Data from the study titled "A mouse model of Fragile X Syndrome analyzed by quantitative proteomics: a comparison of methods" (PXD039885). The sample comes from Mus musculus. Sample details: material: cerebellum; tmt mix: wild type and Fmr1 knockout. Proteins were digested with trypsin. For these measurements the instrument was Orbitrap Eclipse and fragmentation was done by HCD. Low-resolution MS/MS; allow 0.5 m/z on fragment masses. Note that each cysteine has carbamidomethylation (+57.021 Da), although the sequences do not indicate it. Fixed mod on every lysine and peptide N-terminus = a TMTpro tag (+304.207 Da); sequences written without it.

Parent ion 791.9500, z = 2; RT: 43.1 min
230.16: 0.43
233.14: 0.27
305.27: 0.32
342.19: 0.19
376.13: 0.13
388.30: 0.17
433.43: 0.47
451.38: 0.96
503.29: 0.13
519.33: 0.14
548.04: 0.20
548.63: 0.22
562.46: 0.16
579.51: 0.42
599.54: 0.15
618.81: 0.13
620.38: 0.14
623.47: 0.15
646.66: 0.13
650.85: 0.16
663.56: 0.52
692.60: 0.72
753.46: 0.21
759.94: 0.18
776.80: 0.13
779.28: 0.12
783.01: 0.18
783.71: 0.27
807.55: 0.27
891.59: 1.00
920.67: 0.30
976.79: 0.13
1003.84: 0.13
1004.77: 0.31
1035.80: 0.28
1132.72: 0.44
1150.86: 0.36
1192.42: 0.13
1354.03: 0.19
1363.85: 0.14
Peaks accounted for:
- 433.43: b1
- 451.38: y1
- 548.63: b2
- 562.46: y2-NH3
- 579.51: y2
- 663.56: b3
- 692.60: y3
- 783.01: precursor-H2O(2+)
- 807.55: y4
- 891.59: b5
- 920.67: y5
- 1004.77: b6
- 1035.80: y6
- 1132.72: b7
- 1150.86: y7
Proposed sequence: QDDLDLQK (0.99)
Modified residues: only the fixed ones
Molecular formula: C56[13C]14H117N13[15N]4O23
Explained intensity: 60%
Cleavages seen: 7 of 7
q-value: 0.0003
Taxon: Mus musculus